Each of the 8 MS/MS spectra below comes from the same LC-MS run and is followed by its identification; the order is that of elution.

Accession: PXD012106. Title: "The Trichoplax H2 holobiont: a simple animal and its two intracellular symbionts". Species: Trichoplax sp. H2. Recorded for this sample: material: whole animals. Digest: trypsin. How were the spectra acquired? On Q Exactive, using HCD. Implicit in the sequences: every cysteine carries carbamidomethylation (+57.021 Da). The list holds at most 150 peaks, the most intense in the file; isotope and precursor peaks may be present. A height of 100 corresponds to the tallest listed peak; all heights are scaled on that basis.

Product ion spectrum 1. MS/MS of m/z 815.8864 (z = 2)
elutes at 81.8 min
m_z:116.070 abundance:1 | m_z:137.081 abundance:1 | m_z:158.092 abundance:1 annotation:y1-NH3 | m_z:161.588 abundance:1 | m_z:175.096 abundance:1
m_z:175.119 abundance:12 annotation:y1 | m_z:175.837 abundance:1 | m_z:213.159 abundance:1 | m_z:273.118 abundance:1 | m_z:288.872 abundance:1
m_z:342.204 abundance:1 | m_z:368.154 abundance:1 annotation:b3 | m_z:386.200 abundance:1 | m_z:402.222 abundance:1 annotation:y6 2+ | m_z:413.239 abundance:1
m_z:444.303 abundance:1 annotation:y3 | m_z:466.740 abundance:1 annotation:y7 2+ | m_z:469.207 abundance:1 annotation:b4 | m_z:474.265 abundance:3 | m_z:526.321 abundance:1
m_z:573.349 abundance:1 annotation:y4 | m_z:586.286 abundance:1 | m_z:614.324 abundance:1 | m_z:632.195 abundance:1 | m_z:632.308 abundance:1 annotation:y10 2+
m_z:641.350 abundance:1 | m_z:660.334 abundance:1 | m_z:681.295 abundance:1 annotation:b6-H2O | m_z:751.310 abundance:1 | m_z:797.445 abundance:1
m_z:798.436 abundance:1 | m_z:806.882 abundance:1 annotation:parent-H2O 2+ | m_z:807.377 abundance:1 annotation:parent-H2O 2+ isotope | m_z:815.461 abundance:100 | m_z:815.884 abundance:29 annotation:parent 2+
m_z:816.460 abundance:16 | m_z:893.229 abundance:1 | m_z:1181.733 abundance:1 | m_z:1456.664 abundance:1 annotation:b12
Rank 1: [Gln->pyro-Glu]-QQQTTEETEEIRR (99%)

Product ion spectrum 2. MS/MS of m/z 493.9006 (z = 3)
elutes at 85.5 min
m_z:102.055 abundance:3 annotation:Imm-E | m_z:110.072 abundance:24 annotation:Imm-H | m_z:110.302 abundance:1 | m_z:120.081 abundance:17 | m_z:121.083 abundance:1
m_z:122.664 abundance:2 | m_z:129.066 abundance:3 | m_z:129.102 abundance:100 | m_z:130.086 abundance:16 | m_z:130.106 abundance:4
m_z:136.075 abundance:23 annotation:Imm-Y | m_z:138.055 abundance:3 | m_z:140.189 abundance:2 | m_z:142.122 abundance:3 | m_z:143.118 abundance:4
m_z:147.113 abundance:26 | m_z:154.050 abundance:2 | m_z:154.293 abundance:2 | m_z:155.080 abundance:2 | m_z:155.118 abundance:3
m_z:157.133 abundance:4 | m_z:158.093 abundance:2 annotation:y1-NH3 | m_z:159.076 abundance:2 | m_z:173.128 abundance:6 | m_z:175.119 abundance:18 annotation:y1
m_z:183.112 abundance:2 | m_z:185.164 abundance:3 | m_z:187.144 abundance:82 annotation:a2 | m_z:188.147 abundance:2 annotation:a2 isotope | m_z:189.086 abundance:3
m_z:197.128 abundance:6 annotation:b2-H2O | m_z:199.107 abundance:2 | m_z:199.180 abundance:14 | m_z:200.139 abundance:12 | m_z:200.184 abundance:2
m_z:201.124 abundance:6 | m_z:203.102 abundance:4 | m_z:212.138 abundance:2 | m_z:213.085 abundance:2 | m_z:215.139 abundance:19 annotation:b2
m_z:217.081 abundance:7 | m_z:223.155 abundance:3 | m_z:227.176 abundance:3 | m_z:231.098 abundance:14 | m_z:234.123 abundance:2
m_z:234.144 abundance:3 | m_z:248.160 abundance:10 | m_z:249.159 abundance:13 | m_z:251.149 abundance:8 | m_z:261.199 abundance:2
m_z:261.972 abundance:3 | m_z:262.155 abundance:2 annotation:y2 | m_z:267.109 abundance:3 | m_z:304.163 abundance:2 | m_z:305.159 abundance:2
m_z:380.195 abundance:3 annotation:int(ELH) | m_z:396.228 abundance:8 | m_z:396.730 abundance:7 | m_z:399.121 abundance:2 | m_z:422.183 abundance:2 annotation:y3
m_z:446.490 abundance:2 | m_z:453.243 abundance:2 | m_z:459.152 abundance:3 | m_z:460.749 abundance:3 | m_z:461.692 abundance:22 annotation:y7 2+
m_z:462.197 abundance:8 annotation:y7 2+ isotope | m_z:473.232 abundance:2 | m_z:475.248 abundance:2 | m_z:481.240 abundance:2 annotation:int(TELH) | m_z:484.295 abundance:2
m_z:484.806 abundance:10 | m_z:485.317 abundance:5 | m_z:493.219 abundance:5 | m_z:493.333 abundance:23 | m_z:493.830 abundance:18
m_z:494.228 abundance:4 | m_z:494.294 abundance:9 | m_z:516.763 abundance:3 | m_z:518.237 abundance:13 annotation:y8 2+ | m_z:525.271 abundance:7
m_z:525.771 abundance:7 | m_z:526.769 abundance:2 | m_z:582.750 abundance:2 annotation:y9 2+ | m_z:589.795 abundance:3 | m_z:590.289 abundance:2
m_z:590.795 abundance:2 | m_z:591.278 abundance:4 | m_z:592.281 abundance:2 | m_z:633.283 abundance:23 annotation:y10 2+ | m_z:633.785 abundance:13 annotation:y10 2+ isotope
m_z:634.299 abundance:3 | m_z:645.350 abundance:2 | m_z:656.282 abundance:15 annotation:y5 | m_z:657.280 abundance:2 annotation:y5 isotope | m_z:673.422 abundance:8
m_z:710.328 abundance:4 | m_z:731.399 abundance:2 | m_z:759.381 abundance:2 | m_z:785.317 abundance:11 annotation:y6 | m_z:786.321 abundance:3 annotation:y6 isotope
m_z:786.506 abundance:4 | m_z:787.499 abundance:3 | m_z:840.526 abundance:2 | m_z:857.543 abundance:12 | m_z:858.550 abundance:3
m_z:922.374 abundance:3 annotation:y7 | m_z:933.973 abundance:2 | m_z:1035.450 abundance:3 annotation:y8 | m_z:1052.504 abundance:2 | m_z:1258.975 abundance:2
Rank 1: TITELHEYACSR (99%)

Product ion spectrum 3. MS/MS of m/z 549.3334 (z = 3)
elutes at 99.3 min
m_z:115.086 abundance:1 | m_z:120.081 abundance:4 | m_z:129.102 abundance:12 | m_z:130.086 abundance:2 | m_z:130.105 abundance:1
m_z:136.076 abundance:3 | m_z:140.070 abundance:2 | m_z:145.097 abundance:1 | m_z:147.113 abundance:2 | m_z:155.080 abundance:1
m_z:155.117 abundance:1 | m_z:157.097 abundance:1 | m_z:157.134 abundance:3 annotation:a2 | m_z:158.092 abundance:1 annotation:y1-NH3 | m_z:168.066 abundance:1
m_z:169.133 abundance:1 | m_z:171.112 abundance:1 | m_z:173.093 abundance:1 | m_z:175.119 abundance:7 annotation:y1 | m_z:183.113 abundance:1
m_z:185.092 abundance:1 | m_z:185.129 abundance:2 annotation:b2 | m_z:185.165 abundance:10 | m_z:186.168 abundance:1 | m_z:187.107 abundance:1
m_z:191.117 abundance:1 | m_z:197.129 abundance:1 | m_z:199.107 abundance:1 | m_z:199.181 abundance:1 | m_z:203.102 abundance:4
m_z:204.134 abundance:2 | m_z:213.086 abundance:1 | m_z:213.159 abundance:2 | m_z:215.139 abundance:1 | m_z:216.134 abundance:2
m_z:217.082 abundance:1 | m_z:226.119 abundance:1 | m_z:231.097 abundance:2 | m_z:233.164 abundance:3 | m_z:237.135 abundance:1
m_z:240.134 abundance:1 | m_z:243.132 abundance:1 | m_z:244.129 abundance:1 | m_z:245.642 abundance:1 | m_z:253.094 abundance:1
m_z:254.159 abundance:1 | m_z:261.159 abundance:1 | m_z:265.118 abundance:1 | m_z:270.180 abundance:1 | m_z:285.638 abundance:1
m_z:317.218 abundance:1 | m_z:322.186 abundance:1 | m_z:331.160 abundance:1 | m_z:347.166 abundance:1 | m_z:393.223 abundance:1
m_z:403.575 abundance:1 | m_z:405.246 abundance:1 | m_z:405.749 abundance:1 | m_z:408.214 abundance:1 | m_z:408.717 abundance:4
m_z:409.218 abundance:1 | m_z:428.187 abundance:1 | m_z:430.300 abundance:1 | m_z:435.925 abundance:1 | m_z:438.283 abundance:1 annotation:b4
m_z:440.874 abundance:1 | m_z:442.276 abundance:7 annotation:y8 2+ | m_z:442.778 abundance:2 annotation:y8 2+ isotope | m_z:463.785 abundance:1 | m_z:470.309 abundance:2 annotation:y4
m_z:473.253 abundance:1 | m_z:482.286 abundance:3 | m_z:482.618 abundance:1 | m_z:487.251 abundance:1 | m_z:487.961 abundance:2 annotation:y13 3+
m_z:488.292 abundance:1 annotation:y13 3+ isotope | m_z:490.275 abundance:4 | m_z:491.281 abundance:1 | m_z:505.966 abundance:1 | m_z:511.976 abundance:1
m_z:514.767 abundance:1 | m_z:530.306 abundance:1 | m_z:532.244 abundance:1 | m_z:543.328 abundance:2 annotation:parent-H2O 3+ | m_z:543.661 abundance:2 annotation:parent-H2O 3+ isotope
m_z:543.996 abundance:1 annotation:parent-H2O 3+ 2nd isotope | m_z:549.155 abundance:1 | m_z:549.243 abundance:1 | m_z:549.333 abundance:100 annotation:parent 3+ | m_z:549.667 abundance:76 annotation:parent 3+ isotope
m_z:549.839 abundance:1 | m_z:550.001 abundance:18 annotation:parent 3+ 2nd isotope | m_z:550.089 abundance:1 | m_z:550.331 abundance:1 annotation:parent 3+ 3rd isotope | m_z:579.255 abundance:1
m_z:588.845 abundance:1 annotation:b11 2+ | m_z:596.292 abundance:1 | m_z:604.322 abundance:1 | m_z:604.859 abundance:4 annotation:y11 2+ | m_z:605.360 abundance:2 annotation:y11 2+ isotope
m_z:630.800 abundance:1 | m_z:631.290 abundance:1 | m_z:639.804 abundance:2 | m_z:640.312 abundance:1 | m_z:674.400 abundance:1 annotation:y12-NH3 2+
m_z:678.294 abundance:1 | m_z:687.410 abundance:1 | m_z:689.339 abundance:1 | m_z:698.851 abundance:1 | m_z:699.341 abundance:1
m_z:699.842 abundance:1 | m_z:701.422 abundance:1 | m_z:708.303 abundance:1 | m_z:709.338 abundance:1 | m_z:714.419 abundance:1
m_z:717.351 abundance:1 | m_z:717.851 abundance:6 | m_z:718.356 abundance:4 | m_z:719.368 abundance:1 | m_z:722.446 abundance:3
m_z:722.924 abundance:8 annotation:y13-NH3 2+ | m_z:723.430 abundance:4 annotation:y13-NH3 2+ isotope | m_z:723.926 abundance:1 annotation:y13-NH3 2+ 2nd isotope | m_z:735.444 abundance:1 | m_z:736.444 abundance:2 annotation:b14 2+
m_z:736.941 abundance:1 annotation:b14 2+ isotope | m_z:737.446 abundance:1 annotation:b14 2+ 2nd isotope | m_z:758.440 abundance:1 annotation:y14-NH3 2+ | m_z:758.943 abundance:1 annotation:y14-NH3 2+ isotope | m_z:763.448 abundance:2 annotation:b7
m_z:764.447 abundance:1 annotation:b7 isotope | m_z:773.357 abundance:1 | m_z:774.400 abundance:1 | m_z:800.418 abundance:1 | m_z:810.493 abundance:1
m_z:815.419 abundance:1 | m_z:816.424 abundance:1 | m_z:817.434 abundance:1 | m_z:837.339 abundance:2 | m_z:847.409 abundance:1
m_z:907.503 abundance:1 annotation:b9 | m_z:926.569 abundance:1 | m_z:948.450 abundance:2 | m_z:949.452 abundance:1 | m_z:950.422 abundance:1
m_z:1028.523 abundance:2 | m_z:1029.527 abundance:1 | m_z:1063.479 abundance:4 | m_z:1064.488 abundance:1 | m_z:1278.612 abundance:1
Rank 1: IAPRPVEGSLRPVVR (90%)
Further peaks fit a co-eluting peptide: VIGVSKDTENNPAFR (3+, m/z 549.62): b2 213.159, b3 270.180, y2 322.186, y3 393.223, y4 490.275, y5 604.322, y7 847.409, y8 948.450, y9 1063.479, y11 1278.612

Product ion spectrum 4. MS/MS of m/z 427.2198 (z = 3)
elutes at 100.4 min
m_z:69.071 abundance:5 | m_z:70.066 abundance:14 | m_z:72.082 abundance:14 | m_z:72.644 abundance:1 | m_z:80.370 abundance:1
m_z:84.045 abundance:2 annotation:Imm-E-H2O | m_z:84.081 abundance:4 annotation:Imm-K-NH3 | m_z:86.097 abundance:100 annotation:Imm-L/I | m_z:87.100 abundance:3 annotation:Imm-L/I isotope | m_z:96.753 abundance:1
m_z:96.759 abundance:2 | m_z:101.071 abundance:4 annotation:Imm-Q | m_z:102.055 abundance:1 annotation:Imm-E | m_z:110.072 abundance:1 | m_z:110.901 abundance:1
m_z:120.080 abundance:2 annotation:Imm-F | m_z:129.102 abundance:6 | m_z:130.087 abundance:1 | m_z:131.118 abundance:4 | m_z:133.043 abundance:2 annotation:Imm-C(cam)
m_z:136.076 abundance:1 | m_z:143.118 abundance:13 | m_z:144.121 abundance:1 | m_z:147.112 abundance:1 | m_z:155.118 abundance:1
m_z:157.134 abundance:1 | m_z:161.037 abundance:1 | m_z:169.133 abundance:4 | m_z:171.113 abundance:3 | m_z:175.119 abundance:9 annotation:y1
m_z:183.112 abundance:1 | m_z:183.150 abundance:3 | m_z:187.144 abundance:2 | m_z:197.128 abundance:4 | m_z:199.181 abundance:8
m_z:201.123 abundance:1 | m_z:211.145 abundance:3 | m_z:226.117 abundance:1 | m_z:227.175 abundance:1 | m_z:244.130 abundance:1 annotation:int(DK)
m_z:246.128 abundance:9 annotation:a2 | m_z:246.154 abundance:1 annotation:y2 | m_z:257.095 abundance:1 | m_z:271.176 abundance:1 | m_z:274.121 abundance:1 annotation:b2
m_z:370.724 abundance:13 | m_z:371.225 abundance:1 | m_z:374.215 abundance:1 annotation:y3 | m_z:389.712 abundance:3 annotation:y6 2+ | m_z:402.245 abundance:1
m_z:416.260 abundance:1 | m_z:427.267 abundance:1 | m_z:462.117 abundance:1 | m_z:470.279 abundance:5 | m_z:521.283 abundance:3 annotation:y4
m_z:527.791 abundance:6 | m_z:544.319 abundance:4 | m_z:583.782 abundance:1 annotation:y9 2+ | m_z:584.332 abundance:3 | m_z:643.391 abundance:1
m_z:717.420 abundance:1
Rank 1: ICIDKEFQAR (98%)

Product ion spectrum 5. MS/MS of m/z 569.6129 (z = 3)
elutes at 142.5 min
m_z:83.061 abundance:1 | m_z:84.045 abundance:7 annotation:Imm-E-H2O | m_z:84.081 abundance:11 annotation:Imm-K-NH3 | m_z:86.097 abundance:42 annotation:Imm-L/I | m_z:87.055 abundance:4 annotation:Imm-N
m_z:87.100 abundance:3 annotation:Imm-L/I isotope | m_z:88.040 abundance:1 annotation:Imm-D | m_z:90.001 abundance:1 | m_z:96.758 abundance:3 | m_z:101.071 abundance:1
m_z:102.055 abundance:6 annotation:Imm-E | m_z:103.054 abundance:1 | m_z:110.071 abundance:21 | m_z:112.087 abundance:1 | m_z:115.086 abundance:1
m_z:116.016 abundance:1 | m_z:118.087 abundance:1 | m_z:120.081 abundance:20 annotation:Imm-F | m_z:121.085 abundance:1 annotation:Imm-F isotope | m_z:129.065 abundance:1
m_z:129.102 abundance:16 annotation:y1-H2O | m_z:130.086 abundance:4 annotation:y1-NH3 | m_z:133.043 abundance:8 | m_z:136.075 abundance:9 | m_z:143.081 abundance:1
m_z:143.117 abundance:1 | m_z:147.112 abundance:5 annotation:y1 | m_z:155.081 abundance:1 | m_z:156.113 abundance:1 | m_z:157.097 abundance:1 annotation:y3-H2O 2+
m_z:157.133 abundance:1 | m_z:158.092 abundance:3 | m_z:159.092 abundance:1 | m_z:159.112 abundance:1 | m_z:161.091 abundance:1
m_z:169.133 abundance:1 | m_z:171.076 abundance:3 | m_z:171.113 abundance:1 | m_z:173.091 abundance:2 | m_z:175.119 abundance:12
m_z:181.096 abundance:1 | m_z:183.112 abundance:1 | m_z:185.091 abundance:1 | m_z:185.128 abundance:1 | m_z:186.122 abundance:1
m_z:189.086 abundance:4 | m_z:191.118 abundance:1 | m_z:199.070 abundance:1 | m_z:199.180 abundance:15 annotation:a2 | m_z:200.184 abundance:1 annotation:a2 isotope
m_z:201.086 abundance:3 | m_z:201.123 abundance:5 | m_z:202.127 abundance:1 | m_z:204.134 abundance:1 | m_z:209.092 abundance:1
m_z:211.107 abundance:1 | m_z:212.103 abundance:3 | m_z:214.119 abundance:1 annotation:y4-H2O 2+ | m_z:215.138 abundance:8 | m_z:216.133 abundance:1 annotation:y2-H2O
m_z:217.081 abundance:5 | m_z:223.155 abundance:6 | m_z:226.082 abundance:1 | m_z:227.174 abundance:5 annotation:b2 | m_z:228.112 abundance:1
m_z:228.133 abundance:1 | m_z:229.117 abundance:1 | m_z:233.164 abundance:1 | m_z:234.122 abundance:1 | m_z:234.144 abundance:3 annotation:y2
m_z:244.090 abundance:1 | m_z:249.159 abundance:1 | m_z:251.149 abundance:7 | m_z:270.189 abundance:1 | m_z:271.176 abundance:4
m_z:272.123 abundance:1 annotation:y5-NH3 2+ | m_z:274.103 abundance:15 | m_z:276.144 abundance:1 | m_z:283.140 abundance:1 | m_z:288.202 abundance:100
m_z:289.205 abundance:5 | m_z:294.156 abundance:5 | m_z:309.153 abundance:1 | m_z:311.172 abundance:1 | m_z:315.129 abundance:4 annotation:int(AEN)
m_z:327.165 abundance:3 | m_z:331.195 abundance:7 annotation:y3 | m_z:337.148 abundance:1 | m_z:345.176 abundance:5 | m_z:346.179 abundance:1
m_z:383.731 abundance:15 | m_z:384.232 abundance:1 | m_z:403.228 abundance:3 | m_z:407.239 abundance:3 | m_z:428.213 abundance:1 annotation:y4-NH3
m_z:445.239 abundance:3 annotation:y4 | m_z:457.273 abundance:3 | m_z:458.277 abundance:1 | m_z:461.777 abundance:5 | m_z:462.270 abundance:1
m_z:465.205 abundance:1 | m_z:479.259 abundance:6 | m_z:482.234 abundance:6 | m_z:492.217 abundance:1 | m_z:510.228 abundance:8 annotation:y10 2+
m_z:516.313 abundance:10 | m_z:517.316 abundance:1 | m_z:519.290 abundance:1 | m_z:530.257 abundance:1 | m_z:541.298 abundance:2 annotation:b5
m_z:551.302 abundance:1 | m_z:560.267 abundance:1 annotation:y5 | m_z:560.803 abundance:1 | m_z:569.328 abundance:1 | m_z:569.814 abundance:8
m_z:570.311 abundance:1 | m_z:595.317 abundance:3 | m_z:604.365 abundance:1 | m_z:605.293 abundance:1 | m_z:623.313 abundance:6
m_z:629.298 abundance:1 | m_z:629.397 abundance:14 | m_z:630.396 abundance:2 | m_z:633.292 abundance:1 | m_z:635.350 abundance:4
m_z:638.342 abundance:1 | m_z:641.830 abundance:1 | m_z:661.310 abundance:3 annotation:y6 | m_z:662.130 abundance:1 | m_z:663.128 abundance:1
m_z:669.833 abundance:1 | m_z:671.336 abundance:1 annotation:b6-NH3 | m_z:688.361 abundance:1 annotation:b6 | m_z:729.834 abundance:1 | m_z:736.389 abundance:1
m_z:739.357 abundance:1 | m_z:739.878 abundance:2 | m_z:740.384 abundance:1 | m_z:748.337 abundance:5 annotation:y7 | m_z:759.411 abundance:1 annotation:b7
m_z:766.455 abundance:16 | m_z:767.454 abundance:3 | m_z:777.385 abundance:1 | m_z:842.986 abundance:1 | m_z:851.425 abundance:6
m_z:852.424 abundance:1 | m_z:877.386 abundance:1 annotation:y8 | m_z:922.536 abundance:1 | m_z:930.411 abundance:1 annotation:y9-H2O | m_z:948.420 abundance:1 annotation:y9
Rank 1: IIAENFAAESTDNPSK (99%)
Further peaks fit a co-eluting peptide: TDGVHIIDLR (2+, m/z 569.81): y1 175.119, b2 217.081, b3 274.103, y2 288.202, y3 403.228, y4 516.313, b6 623.313, y5 629.397, y6 766.455, b8 851.425, y8 922.536

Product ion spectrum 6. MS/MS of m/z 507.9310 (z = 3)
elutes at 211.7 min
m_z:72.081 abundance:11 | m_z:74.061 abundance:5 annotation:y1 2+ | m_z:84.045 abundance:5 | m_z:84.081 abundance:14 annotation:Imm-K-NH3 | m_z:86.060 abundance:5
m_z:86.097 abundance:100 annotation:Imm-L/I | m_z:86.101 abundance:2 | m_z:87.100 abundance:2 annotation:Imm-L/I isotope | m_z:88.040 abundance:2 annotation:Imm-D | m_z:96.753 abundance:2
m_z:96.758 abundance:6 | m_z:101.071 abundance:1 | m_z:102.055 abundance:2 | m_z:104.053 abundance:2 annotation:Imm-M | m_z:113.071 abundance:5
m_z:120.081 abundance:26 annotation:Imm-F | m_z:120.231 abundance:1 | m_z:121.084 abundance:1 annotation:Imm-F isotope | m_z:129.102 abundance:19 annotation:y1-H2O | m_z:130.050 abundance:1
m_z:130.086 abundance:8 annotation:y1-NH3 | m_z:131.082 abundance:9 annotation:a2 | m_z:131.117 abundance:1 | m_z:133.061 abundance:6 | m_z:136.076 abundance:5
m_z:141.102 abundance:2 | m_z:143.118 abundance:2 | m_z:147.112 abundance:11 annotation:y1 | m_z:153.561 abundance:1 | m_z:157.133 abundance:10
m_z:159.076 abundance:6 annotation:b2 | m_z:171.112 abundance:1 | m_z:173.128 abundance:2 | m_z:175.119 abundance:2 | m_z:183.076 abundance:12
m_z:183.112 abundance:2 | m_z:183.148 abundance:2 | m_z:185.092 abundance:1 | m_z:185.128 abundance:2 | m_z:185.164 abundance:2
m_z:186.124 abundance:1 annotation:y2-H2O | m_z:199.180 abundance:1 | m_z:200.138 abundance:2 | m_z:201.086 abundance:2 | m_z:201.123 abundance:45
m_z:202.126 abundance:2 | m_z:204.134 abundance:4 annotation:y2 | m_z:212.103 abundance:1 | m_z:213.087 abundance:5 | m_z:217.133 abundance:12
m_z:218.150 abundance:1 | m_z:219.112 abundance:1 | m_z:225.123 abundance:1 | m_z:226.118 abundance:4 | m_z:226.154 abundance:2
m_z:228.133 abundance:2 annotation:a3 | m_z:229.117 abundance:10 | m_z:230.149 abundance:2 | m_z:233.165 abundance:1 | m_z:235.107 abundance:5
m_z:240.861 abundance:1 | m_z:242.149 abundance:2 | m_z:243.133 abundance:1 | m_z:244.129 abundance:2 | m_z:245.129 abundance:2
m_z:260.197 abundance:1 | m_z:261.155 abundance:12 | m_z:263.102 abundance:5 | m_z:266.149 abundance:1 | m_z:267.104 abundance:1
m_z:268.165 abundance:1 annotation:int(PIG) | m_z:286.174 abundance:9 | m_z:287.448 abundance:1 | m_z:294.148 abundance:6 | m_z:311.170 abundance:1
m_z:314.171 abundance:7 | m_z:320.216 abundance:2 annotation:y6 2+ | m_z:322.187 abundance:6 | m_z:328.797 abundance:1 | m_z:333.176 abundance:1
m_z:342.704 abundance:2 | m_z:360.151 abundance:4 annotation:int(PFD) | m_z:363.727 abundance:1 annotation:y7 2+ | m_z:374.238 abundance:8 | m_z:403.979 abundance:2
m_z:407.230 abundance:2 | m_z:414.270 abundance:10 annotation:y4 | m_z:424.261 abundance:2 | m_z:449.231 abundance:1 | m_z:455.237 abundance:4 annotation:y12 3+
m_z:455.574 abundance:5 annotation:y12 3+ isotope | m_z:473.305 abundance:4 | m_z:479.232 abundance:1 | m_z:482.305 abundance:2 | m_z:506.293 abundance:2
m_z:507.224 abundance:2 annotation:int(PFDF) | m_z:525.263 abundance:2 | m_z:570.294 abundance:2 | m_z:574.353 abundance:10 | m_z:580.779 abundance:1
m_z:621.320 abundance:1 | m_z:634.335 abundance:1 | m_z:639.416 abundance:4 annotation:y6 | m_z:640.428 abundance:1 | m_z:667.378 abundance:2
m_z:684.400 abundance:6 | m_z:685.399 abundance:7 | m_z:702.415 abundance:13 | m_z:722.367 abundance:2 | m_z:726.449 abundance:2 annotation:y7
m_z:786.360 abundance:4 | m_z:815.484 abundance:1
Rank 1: GTPFDFMSPKPIGK (90%)

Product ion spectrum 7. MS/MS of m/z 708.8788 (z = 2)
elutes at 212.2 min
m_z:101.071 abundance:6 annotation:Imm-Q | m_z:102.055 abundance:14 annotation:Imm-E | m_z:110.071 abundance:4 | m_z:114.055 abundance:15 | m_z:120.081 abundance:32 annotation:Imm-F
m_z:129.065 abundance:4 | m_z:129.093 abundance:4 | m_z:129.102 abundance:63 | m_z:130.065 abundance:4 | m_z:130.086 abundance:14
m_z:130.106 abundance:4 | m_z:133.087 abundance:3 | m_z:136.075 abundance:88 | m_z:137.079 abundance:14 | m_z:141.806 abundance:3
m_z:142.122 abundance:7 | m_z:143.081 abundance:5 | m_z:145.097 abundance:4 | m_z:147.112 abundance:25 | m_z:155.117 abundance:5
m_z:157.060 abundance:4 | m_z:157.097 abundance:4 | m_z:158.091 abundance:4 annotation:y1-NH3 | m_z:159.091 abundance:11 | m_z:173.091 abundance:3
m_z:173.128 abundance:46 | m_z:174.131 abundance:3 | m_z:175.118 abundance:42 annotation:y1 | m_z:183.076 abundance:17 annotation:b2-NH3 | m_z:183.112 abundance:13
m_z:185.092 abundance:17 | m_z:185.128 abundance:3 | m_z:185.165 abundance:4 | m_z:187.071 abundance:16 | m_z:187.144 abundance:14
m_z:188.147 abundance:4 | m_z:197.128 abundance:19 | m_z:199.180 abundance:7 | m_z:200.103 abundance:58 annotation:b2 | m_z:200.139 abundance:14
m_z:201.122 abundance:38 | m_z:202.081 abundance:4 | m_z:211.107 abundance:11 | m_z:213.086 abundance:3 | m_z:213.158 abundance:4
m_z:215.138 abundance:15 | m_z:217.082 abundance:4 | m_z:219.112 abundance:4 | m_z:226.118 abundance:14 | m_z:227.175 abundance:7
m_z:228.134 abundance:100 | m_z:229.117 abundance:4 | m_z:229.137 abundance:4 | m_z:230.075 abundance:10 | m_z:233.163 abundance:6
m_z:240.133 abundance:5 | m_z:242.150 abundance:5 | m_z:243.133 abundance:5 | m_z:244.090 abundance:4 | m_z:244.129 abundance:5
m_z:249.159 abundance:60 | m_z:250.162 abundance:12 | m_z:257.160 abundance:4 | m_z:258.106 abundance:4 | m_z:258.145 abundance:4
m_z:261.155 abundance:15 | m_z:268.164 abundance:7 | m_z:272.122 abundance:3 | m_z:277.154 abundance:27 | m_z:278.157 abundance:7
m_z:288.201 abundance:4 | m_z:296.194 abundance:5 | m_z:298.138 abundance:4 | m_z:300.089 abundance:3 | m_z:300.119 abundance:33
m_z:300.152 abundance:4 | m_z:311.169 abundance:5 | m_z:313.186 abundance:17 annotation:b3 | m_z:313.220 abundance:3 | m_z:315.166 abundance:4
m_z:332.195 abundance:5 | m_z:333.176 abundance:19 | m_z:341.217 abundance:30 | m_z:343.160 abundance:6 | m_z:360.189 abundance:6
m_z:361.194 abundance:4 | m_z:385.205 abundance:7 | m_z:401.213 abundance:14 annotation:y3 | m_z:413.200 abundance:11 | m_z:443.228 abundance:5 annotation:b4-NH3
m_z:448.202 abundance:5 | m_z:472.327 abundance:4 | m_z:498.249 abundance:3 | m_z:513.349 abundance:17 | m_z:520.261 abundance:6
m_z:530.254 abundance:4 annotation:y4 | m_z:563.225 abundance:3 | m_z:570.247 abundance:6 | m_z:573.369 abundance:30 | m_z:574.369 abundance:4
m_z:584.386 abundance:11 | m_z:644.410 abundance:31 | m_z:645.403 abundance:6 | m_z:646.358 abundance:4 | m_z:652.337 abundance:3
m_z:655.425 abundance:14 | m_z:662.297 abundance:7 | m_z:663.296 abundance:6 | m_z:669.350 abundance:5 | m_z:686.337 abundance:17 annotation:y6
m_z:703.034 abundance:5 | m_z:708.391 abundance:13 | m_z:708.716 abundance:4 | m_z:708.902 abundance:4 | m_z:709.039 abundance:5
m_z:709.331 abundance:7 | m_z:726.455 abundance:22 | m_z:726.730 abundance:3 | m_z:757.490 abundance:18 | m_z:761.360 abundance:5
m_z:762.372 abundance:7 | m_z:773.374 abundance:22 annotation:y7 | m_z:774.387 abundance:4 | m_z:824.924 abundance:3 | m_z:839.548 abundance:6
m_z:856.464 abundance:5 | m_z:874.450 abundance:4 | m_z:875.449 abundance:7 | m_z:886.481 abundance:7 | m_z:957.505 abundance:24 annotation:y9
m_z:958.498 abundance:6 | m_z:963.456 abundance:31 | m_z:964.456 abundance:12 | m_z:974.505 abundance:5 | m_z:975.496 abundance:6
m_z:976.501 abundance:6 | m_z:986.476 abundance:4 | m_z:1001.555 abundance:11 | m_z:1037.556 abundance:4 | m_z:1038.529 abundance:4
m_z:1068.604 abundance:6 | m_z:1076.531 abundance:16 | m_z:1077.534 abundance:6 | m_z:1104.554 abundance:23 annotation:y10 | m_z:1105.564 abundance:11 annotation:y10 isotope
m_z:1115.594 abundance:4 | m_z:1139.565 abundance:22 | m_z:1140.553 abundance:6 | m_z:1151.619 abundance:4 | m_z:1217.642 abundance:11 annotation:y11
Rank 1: AQIFALSGVEPER (99%)
Further peaks fit a co-eluting peptide: YLYTLVVDDGEK (2+, m/z 707.86): y1 147.112, b2 277.154, y3 333.176, y4 448.202, y5 563.225, y6 662.297, y7 761.360, y8 874.450, y9 975.496

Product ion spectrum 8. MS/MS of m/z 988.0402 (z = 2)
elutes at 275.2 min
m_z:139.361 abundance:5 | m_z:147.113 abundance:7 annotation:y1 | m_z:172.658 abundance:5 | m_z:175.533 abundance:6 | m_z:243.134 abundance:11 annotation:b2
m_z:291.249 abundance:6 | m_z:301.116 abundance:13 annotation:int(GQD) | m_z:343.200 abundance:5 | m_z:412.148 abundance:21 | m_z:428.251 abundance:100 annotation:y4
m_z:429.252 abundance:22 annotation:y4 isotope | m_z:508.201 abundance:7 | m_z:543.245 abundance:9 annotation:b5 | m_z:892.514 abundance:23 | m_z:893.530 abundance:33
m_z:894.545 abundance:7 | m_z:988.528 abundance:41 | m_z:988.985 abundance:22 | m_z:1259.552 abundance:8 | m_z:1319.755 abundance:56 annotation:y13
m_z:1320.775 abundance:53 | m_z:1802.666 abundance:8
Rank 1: LEGQDLPSELPVGVIPPSK (90%)